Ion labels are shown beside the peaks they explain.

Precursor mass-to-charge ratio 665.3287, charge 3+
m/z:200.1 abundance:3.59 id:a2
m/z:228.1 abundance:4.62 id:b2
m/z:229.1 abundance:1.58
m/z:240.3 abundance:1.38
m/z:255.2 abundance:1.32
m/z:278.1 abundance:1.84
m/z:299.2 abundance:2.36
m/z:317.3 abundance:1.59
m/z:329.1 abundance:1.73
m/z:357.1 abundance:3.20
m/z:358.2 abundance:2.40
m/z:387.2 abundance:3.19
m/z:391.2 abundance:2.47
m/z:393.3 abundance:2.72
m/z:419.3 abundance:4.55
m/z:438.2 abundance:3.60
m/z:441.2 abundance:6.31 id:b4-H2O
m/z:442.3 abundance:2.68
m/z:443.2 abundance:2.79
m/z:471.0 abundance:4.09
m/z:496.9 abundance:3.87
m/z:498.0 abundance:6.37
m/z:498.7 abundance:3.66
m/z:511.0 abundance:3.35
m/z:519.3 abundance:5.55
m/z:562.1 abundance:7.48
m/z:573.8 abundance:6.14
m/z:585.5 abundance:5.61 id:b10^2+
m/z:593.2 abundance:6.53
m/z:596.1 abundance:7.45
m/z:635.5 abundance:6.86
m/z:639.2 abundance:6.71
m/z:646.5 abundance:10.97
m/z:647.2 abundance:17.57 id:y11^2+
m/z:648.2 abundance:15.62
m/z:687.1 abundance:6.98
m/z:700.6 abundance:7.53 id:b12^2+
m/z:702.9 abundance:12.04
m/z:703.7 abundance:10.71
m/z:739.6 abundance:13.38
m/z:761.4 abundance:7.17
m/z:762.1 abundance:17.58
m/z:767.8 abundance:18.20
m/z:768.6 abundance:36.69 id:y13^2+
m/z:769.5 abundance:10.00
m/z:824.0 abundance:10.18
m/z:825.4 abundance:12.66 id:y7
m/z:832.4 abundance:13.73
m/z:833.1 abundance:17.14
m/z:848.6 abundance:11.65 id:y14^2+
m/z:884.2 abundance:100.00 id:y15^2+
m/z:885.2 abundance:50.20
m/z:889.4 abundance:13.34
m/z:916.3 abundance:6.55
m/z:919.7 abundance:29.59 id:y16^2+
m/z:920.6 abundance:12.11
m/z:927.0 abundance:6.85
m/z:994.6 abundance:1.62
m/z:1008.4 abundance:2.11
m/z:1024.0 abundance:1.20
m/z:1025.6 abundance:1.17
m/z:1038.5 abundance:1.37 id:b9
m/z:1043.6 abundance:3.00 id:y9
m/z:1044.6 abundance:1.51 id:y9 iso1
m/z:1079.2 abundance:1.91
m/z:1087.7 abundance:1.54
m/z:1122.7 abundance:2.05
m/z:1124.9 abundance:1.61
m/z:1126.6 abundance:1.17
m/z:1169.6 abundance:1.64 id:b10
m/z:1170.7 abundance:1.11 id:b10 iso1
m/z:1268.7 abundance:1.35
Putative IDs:
* [Carbamidomethyl]-VAAC[Carbamidomethyl]ELLHSMVMFMLGK [80%]
Observed mass: 1992.964 Da

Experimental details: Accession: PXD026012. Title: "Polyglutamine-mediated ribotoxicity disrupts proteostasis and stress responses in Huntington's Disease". The study's record names Homo sapiens and Mus musculus. Sample conditions: method: CID, ion trap MS/MS peak list (MaxQuant). The peptides result from digestion with trypsin. Low-resolution MS/MS; allow 0.5 m/z on fragment masses.